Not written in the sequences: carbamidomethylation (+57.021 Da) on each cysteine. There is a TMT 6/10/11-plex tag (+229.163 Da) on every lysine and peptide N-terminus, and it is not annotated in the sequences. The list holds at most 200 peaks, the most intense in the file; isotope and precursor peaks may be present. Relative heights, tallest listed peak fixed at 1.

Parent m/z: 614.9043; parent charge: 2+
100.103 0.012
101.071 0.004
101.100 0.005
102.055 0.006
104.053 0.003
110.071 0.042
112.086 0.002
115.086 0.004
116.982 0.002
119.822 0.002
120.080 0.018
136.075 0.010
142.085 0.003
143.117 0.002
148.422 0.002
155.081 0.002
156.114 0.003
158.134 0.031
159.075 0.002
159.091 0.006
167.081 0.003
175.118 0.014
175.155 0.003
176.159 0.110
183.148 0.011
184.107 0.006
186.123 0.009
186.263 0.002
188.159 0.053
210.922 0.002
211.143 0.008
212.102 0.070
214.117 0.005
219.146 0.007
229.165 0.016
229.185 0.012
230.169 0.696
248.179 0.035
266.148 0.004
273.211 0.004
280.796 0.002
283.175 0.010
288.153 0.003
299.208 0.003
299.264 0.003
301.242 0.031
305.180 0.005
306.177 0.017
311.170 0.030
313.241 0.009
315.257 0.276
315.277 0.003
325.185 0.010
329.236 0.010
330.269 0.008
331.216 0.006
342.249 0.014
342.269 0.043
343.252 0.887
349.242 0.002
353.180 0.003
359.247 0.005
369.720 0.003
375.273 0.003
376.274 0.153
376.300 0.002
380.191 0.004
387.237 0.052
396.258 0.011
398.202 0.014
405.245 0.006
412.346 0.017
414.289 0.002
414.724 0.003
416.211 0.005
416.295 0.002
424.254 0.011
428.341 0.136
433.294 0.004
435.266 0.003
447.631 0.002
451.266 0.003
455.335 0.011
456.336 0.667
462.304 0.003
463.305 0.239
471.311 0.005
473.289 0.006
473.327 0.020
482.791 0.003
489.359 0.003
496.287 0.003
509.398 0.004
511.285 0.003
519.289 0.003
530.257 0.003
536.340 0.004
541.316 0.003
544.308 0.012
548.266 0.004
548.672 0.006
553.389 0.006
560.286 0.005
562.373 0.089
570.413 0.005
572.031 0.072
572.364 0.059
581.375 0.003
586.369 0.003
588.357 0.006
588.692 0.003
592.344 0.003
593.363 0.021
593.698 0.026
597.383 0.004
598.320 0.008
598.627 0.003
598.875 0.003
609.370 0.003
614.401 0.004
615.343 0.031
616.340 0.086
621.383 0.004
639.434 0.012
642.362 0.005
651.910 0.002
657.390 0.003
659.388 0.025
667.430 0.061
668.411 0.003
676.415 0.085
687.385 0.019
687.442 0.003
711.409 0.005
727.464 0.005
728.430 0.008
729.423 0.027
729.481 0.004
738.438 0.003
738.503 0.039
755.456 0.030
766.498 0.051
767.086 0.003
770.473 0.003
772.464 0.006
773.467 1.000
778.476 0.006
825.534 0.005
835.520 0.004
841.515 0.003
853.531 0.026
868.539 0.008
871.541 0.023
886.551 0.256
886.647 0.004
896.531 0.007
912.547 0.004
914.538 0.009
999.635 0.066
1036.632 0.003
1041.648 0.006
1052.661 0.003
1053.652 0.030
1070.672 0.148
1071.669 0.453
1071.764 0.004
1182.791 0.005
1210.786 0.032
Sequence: LLPNVSK [high, 99%]
Intensity explained: 71%
Bonds covered: 6 of 6
Observed mass: 1227.794 Da
Peak annotations: y5+ at 773.467; b1+ at 343.252; intact tag at 230.169; b2+ at 456.336; a1+ at 315.257; y6+ at 886.551; y2+ at 463.305; y1+ at 376.274; a2+ at 428.341; y3+ at 562.373; y4+ at 676.415; int. PN at 212.102; b4+ at 667.430; y5++ at 387.237; b5+ at 766.498; a5+ at 738.503; int. PNV at 311.170; y5-H2O+ at 755.456; b6+ at 853.531; y4-NH3+ at 659.388; int. PNVS at 398.202; a4+ at 639.434; int. LPNV at 424.254; int. LP-CO at 183.148; int. LPN at 325.185; int. NV-CO at 186.123; y6-H2O+ at 868.539; int. LP at 211.143; b3+ at 553.389; int. PN-CO at 184.107; int. NV at 214.117; a6+ at 825.534; y1-NH3+ at 359.247; b6-H2O+ at 835.520; y6-NH3++ at 435.266

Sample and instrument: The sample material stems from Nematostella vectensis. Proteolysis: trypsin. Data acquired on Q Exactive.